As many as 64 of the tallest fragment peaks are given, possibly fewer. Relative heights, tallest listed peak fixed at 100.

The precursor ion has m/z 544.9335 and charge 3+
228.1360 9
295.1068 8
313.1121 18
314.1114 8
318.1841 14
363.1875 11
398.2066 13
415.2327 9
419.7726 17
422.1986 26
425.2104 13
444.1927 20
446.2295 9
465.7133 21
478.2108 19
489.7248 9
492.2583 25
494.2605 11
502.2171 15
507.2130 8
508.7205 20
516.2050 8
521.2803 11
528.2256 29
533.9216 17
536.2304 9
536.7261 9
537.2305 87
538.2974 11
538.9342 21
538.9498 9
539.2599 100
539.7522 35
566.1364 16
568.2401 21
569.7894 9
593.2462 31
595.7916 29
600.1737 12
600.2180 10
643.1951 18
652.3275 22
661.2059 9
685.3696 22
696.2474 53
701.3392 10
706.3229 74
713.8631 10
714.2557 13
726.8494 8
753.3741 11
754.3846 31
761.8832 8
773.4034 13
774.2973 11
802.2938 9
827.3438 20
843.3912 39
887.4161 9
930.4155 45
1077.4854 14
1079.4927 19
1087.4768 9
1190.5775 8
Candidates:
1. QSNLLFSHLDDSEK (confident)
Modified residues: none; Chemical formula: C70H109N19O26; Cleavages seen: 9 of 13; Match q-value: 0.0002; Precursor neutral mass: 1631.779 Da; Order taken from the database: Q1-N3, S12-K14
Assigned peaks: {"int NL": 228.14, "b3-NH3": 313.11, "y3": 363.19, "y7^2": 422.20, "b4-H2O": 425.21, "y8^2": 465.71, "y4": 478.21, "b5-H2O": 538.30, "precursor-H2O^3": 538.93, "precursor-NH3^3": 539.26, "b10-NH3^2": 569.79, "y5": 593.25, "y10^2": 595.79, "y11^2": 652.33, "b6-H2O": 685.37, "y6": 706.32, "y7": 843.39, "y8": 930.42, "y9": 1077.49, "y10": 1190.58}

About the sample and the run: Species of origin: Adineta vaga. Cleavage enzyme: trypsin. MS used: timsTOF Pro.